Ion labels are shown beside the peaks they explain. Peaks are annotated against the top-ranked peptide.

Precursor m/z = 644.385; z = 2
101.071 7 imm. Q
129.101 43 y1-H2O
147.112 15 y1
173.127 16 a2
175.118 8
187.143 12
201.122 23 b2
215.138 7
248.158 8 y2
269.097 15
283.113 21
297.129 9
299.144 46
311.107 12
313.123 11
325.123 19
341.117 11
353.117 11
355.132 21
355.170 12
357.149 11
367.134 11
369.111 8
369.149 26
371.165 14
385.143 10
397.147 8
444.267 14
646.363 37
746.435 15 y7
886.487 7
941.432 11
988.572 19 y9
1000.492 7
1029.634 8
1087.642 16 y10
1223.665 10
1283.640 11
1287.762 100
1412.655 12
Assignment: SLVNKGTLVQTK - 90%
Formula: C56H102N16O18 | Monoisotopic mass: 1286.7558 Da | Backbone bonds with an ion: 5 of 11 | Source protein: Histone H1.1 (H1-1, P43275) | Residues: 88-99 | Species: Mus musculus

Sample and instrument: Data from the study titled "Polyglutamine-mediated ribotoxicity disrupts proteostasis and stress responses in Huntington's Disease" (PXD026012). The study covers Homo sapiens and Mus musculus. Recorded for this sample: method: HCD, Orbitrap MS/MS peak list (MaxQuant). The protease used was trypsin. Note that fragments of known charge are reported as if singly charged.